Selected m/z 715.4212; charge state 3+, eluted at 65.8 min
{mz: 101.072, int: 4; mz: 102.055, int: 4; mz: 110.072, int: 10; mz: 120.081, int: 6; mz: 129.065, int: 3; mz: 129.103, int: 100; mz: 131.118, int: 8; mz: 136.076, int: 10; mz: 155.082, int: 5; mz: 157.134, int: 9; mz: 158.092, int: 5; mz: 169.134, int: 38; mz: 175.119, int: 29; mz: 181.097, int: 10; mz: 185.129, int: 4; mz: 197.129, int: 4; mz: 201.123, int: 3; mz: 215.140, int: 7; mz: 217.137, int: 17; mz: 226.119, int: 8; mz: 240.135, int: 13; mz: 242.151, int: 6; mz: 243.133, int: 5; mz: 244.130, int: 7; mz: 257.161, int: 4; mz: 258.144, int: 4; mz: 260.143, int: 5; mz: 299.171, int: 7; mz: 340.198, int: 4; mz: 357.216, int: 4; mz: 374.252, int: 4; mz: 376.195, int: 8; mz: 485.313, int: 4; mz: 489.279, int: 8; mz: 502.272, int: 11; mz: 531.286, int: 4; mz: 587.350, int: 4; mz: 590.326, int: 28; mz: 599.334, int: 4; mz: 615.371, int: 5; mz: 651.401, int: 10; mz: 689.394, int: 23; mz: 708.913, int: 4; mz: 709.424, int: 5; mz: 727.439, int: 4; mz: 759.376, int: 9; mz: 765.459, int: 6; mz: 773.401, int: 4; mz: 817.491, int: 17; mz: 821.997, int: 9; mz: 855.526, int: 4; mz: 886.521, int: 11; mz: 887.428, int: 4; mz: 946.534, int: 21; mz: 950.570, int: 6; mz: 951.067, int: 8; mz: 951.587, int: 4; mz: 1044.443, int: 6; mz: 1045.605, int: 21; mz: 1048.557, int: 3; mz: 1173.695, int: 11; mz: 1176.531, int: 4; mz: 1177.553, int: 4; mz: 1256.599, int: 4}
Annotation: 102.055 -> imm E; 158.092 -> y_1-NH3; 175.119 -> y_1; 197.129 -> internal-TI-H2O; 201.123 -> internal-VT; 215.140 -> internal-TI; 217.137 -> a_2; 240.135 -> internal-KE-H2O; 243.133 -> internal-EI; 244.130 -> internal-DK; 258.144 -> internal-KE; 260.143 -> internal-MK; 357.216 -> internal-LDK; 376.195 -> y_3; 485.313 -> internal-LDKK; 489.279 -> y_4; 502.272 -> b_4; 587.350 -> y_10²⁺; 590.326 -> y_5; 651.401 -> y_11²⁺; 689.394 -> y_6; 708.913 -> y_12²⁺; 709.424 -> precursor-H2O³⁺; 765.459 -> y_13²⁺; 817.491 -> y_7; 821.997 -> y_14²⁺; 886.521 -> y_15²⁺; 946.534 -> y_8; 950.570 -> y_16²⁺; 951.067 -> y_16²⁺ isotope; 1045.605 -> y_9; 1173.695 -> y_10
Plausible peptides:
  LMKEILDKKVEKVTISNR [0.99]
Modified residues: none; Chemical formula: C94H170N26O28S; Calculated mass: 2143.2399 Da; Mass error: +0.9 ppm; Explained intensity: 52%; Precursor neutral mass: 2143.242 Da

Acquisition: Sample source (organism): Homo sapiens. Digest: trypsin. Fragmentation was carried out by HCD.